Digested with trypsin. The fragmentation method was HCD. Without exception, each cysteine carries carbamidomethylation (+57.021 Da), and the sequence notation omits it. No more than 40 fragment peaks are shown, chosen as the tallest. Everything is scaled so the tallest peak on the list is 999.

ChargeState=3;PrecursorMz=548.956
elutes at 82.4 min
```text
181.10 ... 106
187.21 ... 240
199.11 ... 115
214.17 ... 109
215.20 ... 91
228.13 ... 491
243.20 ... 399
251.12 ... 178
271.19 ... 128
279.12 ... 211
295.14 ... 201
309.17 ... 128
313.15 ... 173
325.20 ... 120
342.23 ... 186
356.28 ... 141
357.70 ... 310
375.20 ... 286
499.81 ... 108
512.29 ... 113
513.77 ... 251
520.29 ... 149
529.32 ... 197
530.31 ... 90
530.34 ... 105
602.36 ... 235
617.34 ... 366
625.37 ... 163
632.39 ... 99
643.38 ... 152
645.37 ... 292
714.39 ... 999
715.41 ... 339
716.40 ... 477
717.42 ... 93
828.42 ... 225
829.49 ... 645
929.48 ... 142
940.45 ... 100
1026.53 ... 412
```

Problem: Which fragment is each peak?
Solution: int PT-H2O 181.10, int PT 199.11, b(2) 228.13, int FM-CO 251.12, int FM 279.12, int PTN-H2O 295.14, y(5) 2+ 309.17, int PTN 313.15, y(6) 2+ 357.70, b(3) 375.20, y(9) 2+ 513.77, y(4) 520.29, y(5) 617.34, y(6) 714.39, y(8) 929.48, y(9) 1026.53

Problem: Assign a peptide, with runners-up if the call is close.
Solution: [Carbamyl]-AIFMIPTNPPPTFR
Assignment confidence: 99%
Competing matches: n/a

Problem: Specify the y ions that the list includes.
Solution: y4, y5, y6, y8 and y9.